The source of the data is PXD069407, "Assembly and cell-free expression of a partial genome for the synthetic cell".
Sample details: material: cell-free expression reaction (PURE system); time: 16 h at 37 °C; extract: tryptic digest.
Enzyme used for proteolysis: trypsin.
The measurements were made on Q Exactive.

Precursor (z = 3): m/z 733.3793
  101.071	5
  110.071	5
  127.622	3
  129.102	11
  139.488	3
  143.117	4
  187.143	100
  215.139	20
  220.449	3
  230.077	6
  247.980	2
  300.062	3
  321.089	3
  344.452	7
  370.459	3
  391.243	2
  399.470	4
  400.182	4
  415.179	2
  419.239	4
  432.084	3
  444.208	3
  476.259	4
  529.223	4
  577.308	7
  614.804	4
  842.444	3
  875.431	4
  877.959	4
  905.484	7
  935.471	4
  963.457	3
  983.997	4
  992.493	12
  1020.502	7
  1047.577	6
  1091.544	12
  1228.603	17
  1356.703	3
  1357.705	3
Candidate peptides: {"TLNDAVEVKHADNTLTFGPR": "99%"}
Chemical formula: C95H152N28O32
Monoisotopic mass: 2197.1127 Da
Mass error: +1.5 ppm
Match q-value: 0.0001
Measured neutral mass: 2197.116 Da
Order not shown by the fragments: T1-L2, N3-D4, V6-V8, N13-L15, G18-R20
Annotated peaks:
| m/z | ion |
|---|---|
| 110.071 | immonium H |
| 187.143 | a2+ |
| 215.139 | b2+ |
| 230.077 | int ND |
| 400.182 | int NDAV |
| 415.179 | int DAVE |
| 444.208 | b4+ |
| 476.259 | y4+ |
| 577.308 | y5+ |
| 614.804 | y11++ |
| 842.444 | y15++ |
| 877.959 | y16++ |
| 905.484 | y8+ |
| 935.471 | b17++ |
| 983.997 | y18-NH3++ |
| 992.493 | y18++ |
| 1020.502 | y9+ |
| 1091.544 | y10+ |
| 1228.603 | y11+ |
| 1356.703 | y12+ |
| 1357.705 | y12+ isotope |